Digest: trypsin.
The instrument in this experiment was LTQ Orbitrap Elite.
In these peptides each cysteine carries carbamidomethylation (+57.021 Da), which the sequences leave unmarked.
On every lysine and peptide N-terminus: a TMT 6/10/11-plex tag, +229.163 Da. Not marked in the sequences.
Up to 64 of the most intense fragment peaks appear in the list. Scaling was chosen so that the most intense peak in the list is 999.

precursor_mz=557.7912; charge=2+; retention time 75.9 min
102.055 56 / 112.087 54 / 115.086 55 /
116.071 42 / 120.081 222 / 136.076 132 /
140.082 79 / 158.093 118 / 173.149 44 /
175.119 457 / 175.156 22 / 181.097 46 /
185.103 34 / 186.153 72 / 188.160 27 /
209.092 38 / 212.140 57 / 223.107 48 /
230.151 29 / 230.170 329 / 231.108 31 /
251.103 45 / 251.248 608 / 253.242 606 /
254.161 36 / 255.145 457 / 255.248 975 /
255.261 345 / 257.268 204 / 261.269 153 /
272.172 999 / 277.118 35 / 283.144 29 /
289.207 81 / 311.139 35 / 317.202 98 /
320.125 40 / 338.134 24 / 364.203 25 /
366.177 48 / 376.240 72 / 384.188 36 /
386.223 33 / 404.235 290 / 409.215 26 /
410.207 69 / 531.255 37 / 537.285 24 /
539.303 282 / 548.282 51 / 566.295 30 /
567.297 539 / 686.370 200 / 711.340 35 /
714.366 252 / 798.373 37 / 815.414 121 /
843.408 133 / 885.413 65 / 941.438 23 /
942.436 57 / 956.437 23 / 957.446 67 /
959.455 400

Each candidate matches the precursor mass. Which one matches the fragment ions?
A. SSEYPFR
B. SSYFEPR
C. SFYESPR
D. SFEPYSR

(B)
Matched ions (b and y): 5 for A, 10 for B, 5 for C and 3 for D.

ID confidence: 99%
Peaks accounted for: 102.06 = E immonium; 112.09 = R-NH3 immonium; 120.08 = F immonium; 136.08 = Y immonium; 158.09 = y1-NH3; 175.12 = y1; 223.11 = int SY-CO; 230.17 = intact tag; 251.10 = int SY; 254.16 = y2-H2O; 255.15 = y2-NH3; 272.17 = y2; 277.12 = int FE; 283.14 = int YF-CO; 289.21 = a1; 311.14 = int YF; 317.20 = b1; 376.24 = a2; 384.19 = y3-NH3; 386.22 = b2-H2O; 404.24 = b2; 531.26 = y4-NH3; 539.30 = a3; 548.28 = y4; 567.30 = b3; 686.37 = a4; 711.34 = y5; 714.37 = b4; 798.37 = y6; 815.41 = a5; 843.41 = b5